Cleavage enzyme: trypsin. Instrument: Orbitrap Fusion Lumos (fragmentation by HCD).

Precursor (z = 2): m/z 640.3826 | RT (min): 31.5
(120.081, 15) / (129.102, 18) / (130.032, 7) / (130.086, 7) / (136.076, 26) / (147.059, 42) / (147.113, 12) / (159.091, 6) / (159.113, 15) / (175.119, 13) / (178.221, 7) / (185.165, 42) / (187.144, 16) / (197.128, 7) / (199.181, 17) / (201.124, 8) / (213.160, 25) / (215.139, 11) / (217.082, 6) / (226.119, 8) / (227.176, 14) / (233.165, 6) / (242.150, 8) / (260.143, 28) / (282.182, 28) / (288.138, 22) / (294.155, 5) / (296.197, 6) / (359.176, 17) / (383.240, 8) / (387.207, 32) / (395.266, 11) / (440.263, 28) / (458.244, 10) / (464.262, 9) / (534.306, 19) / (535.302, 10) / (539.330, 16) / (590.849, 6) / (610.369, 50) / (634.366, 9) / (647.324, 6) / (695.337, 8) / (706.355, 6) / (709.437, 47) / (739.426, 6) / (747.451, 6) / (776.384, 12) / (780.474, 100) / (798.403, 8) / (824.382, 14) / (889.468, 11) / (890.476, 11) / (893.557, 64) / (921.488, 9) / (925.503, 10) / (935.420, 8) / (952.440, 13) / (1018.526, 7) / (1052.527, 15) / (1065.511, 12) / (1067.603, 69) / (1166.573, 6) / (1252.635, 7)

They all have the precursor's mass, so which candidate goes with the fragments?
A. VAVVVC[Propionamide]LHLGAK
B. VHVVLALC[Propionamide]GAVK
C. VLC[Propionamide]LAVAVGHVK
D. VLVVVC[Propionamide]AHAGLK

Choice C (VLC[Propionamide]LAVAVGHVK). Looking at matched b and y ions, we get 2 for A, 2 for B, 13 for C and 5 for D.

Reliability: fairly confident, 90%
Assigned peaks:
780.474: y8+
1067.603: y10+
893.557: y9+
610.369: y6+
709.437: y7+
185.165: a2+
387.207: b3+
440.263: y4+
260.143: internal LC[Propionamide]-CO
213.160: b2+
288.138: internal LC[Propionamide]
534.306: y10++
129.102: y1-H2O+
359.176: internal C[Propionamide]LA
539.330: y5+
147.113: y1+
458.244: internal C[Propionamide]LAV
383.240: y3+
242.150: internal AVA
130.086: y1-NH3+
590.849: y11++
294.155: internal VGH